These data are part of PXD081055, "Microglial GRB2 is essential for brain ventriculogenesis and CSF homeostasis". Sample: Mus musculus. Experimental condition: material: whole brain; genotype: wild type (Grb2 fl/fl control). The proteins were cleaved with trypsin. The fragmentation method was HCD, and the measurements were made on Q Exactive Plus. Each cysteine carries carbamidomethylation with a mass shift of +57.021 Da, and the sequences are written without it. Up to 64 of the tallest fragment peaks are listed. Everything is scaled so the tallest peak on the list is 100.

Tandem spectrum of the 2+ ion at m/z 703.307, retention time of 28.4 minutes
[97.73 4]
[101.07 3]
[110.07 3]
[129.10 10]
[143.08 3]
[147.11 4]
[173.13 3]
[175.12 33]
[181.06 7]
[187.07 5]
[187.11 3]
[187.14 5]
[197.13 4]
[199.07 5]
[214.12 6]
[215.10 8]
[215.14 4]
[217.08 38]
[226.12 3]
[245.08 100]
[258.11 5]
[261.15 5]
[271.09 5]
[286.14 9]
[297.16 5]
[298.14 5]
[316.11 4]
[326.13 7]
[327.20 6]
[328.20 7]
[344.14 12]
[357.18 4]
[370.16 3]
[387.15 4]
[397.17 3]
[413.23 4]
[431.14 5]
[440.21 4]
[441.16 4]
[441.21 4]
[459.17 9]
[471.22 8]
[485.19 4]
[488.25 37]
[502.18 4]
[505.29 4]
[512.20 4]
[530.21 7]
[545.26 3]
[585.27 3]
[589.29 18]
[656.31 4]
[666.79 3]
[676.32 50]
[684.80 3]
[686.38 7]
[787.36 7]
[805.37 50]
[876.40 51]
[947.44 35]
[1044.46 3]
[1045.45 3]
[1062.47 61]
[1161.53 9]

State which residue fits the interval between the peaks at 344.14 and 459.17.
Taking the difference yields 115.03, in agreement with aspartate (D), residue mass 115.03.

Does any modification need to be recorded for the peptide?
No, nothing to report.

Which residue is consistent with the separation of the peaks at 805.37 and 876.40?
The gap is 71.03, which matches alanine (A), residue mass 71.04.

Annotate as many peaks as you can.
175.12 -> y1, 488.25 -> y4, 589.29 -> y5, 676.32 -> y6, 805.37 -> y7, 876.40 -> y8, 947.44 -> y9, 1062.47 -> y10, 1161.53 -> y11, 245.08 -> b2, 344.14 -> b3, 459.17 -> b4, 530.21 -> b5, 471.22 -> y4-17, 787.36 -> y7-18, 1044.46 -> y10-18, 1045.45 -> y10-17, 326.13 -> b3-18, 441.16 -> b4-18, 512.20 -> b5-18, 217.08 -> a2, 143.08 -> internal-AA, 187.07 -> internal-DA, 187.11 -> internal-VD-28, 215.10 -> internal-VD, 258.11 -> internal-DAA, 286.14 -> internal-VDA, 357.18 -> internal-VDAA, 387.15 -> internal-DAAE

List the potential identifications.
DEVDAAESTPTDR
Confidence: confident, 99%

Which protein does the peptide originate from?
Band 4.1-like protein 3 (Epb41l3, Q9WV92), residues 717 to 729.

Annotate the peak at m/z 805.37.
m/z: 805.37 | Ion: y7 | Description: the last 7 residues (ESTPTDR), charge 1+

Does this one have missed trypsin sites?
None were missed.

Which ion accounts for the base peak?
At m/z 245.08: b2, corresponding to the first 2 residues (DE), charge 1+.